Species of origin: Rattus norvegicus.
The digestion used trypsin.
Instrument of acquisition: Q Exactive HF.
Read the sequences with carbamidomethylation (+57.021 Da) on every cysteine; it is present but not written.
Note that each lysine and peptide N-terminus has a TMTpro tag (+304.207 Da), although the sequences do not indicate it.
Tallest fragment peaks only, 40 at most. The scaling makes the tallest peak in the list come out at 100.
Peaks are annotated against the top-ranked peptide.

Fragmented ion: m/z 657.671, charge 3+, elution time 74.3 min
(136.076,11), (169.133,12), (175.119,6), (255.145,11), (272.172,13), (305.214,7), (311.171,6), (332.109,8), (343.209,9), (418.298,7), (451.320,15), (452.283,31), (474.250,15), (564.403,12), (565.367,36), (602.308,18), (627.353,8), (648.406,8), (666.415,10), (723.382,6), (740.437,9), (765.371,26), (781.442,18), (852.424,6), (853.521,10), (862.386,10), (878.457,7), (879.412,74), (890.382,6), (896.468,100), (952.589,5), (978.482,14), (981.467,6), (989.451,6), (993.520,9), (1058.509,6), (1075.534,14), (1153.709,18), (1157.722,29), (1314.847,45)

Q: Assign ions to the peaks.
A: 136.076 Y immonium, 175.119 y1, 255.145 y2-NH3, 272.172 y2, 305.214 whole tag, 311.171 int. PVN, 332.109 int. TDD, 343.209 y3, 452.283 b1, 474.250 y4, 565.367 b2, 602.308 y5, 648.406 b3-H2O, 666.415 b3, 765.371 y6, 781.442 b4, 862.386 y7-NH3, 878.457 b5-H2O, 879.412 y7, 896.468 b5, 978.482 y8, 993.520 b6, 1058.509 y9-NH3, 1075.534 y9

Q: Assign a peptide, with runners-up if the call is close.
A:
1) FITDDPVNYQMAPR (high)

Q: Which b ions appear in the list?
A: b1, b2, b3, b4, b5 and b6.

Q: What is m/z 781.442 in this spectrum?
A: m/z: 781.442 | Ion: b4 | Description: the first 4 residues (FITD), charge 1+

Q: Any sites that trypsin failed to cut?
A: None present.